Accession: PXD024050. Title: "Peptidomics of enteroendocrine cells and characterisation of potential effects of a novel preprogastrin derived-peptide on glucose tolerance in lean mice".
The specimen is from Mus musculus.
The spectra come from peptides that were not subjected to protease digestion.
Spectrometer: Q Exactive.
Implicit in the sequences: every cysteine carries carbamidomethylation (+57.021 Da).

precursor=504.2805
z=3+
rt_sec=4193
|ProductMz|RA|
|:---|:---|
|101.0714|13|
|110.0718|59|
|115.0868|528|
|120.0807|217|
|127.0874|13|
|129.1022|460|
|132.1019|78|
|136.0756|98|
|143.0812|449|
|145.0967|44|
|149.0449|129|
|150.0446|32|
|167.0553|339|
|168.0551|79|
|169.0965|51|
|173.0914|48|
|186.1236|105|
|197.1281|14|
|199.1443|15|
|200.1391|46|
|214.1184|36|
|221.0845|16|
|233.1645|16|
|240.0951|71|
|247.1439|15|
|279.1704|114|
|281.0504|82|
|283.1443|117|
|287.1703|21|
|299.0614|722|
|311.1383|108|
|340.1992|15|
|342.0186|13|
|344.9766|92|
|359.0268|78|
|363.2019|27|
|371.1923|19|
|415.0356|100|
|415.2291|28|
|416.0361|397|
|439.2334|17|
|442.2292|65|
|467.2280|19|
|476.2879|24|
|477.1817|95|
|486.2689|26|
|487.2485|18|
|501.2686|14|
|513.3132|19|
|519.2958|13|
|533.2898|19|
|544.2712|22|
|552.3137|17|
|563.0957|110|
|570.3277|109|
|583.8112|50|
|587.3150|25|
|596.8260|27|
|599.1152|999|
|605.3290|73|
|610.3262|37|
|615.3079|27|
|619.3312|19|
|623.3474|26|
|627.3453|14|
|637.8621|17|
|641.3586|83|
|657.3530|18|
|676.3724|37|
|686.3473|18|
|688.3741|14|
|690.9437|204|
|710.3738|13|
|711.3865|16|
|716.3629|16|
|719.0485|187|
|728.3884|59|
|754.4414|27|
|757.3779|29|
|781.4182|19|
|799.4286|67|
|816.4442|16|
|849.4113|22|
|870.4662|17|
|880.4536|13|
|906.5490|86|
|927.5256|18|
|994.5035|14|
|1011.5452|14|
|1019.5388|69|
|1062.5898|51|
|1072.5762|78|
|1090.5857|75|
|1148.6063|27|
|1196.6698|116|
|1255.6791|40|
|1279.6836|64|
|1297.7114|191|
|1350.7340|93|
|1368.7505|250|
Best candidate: AAATGKQELAKYFL (near certain, 99%)
Calculated mass: 1509.8191 Da; Mass error: +0.4 ppm; Matched intensity: 32%; Cleavages seen: 10 of 13; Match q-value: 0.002; Measured neutral mass: 1509.820 Da
Fragment assignments: a2 = 115.0868; b2 = 143.0812; y12 = 1368.7505; imm F = 120.0807; y11 = 1297.7114; y10 = 1196.6698; y2 = 279.1704; y4 = 570.3277; a3 = 186.1236; imm Y = 136.0756; y12-H2O = 1350.7340; y5 = 641.3586; y1 = 132.1019; y3 = 442.2292; y12-NH3++ = 676.3724; b7-H2O = 610.3262; b3 = 214.1184; b8 = 757.3779; internal TGKQ = 415.2291; y6 = 754.4414; internal AKY = 363.2019; internal LAKY = 476.2879; internal TGK = 287.1703; internal QEL = 371.1923; y4-H2O = 552.3137; internal KYF = 439.2334; b9 = 870.4662; y13-H2O++ = 711.3865; y8 = 1011.5452; imm Q = 101.0714